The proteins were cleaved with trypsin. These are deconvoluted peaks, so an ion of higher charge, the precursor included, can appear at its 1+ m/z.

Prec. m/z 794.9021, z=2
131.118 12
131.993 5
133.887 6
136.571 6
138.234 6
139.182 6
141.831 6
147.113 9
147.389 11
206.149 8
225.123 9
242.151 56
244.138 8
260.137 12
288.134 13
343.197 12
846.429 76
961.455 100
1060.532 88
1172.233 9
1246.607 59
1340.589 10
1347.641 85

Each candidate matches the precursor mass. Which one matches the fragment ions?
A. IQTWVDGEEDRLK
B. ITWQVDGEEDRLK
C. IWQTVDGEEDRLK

It is A, IQTWVDGEEDRLK. Tally of matched b and y ions: 8 for A, 4 for B and 4 for C.

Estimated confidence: almost certain
Fragment ions: 147.113 y1 +K, 846.429 y7, 961.455 y8 +D, 1060.532 y9 +V, 1246.607 y10 +W, 1347.641 y11 +T, 242.151 b2 +IQ, 343.197 b3 +T, 225.123 b2-NH3, 260.137 internal TW-CO, 288.134 internal TW